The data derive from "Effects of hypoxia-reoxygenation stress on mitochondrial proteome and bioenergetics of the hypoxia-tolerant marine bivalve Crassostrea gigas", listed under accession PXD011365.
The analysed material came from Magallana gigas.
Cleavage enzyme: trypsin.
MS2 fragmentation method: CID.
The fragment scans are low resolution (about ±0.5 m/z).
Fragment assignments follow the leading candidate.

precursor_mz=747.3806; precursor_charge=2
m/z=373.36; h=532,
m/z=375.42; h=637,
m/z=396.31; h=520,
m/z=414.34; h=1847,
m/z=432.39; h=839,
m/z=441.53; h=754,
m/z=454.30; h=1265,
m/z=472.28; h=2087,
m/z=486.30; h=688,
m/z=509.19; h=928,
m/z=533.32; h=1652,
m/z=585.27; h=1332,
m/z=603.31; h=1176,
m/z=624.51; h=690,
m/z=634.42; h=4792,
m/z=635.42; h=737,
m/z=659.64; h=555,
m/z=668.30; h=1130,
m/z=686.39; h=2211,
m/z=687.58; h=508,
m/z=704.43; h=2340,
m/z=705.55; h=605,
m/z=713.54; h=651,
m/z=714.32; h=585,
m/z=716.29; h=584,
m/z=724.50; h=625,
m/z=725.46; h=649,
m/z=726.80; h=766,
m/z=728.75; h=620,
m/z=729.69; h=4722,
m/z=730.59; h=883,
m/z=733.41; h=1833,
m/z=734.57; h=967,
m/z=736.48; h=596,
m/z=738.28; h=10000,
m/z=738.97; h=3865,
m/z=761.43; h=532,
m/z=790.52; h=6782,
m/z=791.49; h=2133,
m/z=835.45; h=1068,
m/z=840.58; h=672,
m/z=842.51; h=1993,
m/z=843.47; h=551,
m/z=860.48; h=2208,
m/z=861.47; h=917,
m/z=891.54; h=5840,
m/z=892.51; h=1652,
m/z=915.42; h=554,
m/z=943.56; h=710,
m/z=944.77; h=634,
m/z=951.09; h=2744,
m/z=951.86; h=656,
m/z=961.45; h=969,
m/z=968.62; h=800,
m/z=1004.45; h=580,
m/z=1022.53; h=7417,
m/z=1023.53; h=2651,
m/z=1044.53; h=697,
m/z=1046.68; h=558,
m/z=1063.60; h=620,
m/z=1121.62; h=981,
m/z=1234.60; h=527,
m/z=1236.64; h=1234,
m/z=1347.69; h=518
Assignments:
- 432.39: y4+
- 533.32: y5+
- 634.42: y6+
- 733.41: y7+
- 790.52: y8+
- 891.54: y9+
- 1022.53: y10+
- 1121.62: y11+
- 1236.64: y12+
- 668.30: y13++
- 472.28: b4+
- 603.31: b5+
- 704.43: b6+
- 761.43: b7+
- 860.48: b8+
- 961.45: b9+
- 1234.60: b12+
- 1347.69: b13+
- 414.34: y4-H2O+
- 1004.45: y10-H2O+
- 454.30: b4-H2O+
- 585.27: b5-H2O+
- 686.39: b6-H2O+
- 842.51: b8-H2O+
- 943.56: b9-H2O+
- 1044.53: b10-H2O+
- 738.28: p-H2O++
- 635.42: y6+ M+1
- 687.58: b6-H2O+ M+1
- 705.55: b6+ M+1
- 734.57: y7+ M+1
- 791.49: y8+ M+1
- 861.47: b8+ M+1
- 892.51: y9+ M+1
- 1023.53: y10+ M+1
Suggested sequence: [+57.0215]-TVDVMTGVTTGDLK
Conf.: leaning
Could also be: -